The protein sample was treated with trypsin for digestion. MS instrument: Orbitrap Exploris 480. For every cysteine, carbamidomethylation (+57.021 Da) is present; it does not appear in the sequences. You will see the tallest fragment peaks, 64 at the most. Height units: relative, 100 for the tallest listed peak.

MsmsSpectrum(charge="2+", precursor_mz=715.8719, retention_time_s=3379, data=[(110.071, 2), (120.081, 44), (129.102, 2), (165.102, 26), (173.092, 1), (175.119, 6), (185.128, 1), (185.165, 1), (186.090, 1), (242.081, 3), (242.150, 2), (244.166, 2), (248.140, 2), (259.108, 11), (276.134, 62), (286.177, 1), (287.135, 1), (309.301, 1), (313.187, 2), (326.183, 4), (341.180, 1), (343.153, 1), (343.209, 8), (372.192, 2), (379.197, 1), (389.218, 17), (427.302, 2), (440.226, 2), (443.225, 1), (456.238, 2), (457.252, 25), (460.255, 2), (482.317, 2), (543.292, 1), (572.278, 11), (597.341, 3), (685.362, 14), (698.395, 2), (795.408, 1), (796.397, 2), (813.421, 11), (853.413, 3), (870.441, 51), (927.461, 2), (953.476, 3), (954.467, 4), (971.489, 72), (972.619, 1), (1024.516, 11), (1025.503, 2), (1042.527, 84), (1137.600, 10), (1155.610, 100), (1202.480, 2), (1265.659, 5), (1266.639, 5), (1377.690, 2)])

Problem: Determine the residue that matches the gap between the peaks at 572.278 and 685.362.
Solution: The gap amounts to 113.084; the matching residue is leucine or isoleucine (L/I) at residue mass 113.084.

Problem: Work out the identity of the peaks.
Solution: 175.119 y1+, 343.209 y3+, 457.252 y4+, 572.278 y5+, 685.362 y6+, 813.421 y7+, 870.441 y8+, 971.489 y9+, 1042.527 y10+, 1155.610 y11+, 276.134 b2+, 389.218 b3+, 460.255 b4+, 326.183 y3-NH3+, 440.226 y4-NH3+, 795.408 y7-H2O+, 796.397 y7-NH3+, 853.413 y8-NH3+, 953.476 y9-H2O+, 954.467 y9-NH3+, 1024.516 y10-H2O+, 1025.503 y10-NH3+, 1137.600 y11-H2O+, 1265.659 y12-H2O+, 1266.639 y12-NH3+, 259.108 b2-NH3+, 372.192 b3-NH3+, 443.225 b4-NH3+, 543.292 b5-H2O+, 248.140 a2+, 173.092 int. AT, 185.128 int. LA, 242.150 int. QL, 286.177 int. LAT, 287.135 int. TGQ, 313.187 int. QLA, 120.081 immonium F

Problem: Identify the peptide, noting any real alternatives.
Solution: FQLATGQLDNPAR [0.99]

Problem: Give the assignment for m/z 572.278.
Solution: m/z 572.278 corresponds to y5+, i.e. the last 5 residues (DNPAR), charge 1+.

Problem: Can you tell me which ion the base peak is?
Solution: The peak at m/z 1155.610 belongs to y11+, i.e. the last 11 residues (LATGQLDNPAR), charge 1+.

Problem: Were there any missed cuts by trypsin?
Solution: Missed cleavages: none.